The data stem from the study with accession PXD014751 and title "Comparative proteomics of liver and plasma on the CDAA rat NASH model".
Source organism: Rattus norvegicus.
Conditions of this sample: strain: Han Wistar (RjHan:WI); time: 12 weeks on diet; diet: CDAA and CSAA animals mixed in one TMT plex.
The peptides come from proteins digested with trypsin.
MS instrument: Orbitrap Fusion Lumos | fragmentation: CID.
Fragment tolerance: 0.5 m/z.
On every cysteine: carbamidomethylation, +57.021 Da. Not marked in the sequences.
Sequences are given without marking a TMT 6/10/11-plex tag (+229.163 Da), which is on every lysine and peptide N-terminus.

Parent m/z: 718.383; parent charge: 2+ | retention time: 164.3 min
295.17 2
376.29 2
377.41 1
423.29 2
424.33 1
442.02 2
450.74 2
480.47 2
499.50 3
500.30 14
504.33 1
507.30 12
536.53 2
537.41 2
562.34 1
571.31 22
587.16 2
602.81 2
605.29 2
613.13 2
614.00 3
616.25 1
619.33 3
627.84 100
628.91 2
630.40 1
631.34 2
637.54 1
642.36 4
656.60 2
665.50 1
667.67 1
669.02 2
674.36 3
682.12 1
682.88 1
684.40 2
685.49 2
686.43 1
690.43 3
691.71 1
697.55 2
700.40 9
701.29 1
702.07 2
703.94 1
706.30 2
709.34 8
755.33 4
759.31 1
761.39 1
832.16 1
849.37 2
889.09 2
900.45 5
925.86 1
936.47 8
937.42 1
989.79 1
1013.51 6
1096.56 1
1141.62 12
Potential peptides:
1. GNVPSSELQIY: firm
Modifications: only the fixed ones | Calculated mass: 1434.7557 Da | Intensity explained: 20% | Precursor neutral mass: 1434.751 Da | Termini: one end was not made by the enzyme | Stretches of unproven order: G1-V3, P4-E7, I10-Y11
Interpreted peaks:
y(2): 295.17
b(3): 500.30
prec-H2O++: 709.34
b(7): 900.45
y(8): 936.47
y(8) isotope: 937.42
b(8): 1013.51
b(9): 1141.62